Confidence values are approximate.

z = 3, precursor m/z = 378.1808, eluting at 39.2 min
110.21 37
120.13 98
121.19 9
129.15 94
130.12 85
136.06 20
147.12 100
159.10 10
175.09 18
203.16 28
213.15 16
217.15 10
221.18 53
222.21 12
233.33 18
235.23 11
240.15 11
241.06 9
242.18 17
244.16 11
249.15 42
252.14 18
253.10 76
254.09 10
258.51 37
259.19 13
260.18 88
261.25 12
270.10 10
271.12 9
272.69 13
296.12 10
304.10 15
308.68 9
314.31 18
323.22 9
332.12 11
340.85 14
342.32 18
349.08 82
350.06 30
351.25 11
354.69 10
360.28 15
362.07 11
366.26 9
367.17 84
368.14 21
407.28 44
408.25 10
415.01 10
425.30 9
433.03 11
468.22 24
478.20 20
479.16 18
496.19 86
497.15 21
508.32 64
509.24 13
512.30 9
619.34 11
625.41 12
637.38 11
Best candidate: HDNEETFLK, firm
Modified residues: none
Calculated mass: 1131.5197 Da
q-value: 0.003
From protein: Albumin (ALB, P02768)
Protein's organism: Homo sapiens
Observed mass: 1131.521 Da
Peptide ends: one end was not made by the enzyme
Order not fixed by the main ion series: H1-D2
Annotation: 110.21 = imm. H, 120.13 = imm. F, 129.15 = y1-H2O, 147.12 = y1, 242.18 = y2-H2O, 253.10 = b2, 260.18 = y2, 349.08 = b3-H2O, 367.17 = b3, 368.14 = b3 isotope, 407.28 = y3, 408.25 = y3 isotope, 478.20 = b4-H2O, 496.19 = b4, 497.15 = b4 isotope, 508.32 = y4, 509.24 = y4 isotope, 637.38 = y5

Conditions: The sample was obtained from Homo sapiens. The sample: material: neuron-derived exosomes from blood plasma; clinical group: Parkinson disease; extract: L1CAM immunocapture, S-trap tryptic digest. enzyme=trypsin. Spectra were recorded on Orbitrap Fusion using HCD fragmentation. The fragment scans are low resolution (about ±0.5 m/z).